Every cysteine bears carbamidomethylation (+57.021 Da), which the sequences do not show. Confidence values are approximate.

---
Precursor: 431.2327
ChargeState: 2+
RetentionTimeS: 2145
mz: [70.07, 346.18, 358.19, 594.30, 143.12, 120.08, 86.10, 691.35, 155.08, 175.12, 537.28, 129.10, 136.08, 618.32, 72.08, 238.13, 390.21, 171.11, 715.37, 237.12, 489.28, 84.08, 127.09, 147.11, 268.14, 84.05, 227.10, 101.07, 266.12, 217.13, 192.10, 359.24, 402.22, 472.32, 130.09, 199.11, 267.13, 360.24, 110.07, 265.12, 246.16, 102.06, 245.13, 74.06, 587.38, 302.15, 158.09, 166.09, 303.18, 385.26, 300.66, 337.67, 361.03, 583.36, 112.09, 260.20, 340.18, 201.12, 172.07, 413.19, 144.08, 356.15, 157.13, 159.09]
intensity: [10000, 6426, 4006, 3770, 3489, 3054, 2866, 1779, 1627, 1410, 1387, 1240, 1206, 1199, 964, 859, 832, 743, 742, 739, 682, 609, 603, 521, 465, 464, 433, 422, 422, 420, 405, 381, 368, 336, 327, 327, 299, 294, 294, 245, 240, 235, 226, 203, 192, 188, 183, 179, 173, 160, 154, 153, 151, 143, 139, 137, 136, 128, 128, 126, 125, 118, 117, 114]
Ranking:
1. GLPGFSQR [99%]
Formula: C38H60N12O11
Calculated monoisotopic mass: 860.4505 Da
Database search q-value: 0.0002
Observed mass: 860.451 Da
Ions assigned:
m/z 175.12: y_1
m/z 303.18: y_2
m/z 390.21: y_3
m/z 537.28: y_4
m/z 594.30: y_5
m/z 691.35: y_6
m/z 346.18: y_6^2
m/z 171.11: b_2
m/z 158.09: y_1-NH3
m/z 337.67: y_6-NH3^2
m/z 143.12: a_2
m/z 127.09: int(PG-CO)
m/z 155.08: int(PG)
m/z 302.15: int(PGF)
m/z 70.07: P immonium
m/z 84.05: Q-NH3 immonium
m/z 86.10: L/I immonium
m/z 101.07: Q immonium
m/z 112.09: R-NH3 immonium
m/z 120.08: F immonium

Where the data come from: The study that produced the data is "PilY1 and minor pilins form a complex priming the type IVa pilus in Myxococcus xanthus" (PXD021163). The sample comes from Myxococcus xanthus DK 1622. Sample conditions: strain: DK1622 derivative. The digesting enzyme was trypsin. Mass spectrometer: Q Exactive.